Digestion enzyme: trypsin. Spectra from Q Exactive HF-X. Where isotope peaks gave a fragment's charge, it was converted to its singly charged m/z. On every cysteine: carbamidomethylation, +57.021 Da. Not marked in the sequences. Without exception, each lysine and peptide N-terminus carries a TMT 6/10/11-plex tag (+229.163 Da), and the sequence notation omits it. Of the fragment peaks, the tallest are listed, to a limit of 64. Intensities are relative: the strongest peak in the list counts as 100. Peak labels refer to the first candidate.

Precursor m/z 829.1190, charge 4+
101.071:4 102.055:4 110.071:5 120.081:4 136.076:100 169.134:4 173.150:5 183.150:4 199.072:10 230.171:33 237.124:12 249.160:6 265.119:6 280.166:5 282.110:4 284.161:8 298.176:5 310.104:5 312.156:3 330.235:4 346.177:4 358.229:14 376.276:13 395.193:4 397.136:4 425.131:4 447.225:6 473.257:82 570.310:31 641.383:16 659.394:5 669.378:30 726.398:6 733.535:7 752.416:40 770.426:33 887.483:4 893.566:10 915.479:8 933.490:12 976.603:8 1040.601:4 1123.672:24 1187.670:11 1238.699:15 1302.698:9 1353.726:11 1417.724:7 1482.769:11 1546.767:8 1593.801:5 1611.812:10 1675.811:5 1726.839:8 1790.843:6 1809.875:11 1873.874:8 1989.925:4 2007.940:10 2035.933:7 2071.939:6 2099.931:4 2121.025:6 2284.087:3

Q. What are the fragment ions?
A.
mz,ion
101.071,Imm-Q
102.055,Imm-E
120.081,Imm-F
136.076,Imm-Y
230.171,cleaved tag
237.124,internal TY-CO
265.119,internal TY
280.166,internal PVT-H2O
298.176,internal PVT
312.156,internal DPV
330.235,a1
358.229,b1
376.276,y1
473.257,b2
570.310,b3
641.383,a4
669.378,b4
733.535,y2
752.416,b5-H2O
770.426,b5
893.566,y3
915.479,b6-H2O
933.490,b6
976.603,y4-CH4SO
1040.601,y4
1123.672,y5-CH4SO
1187.670,y5
1238.699,y6-CH4SO
1302.698,y6
1353.726,y7-CH4SO
1417.724,y7
1482.769,y8-CH4SO
1546.767,y8
1611.812,y9-CH4SO
1675.811,y9
1726.839,y10-CH4SO
1790.843,y10
1873.874,y11-H3PO4

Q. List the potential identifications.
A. QDPVTYIS[Phospho]ET[Phospho]DEEDDFM[Oxidation]CKK (99%)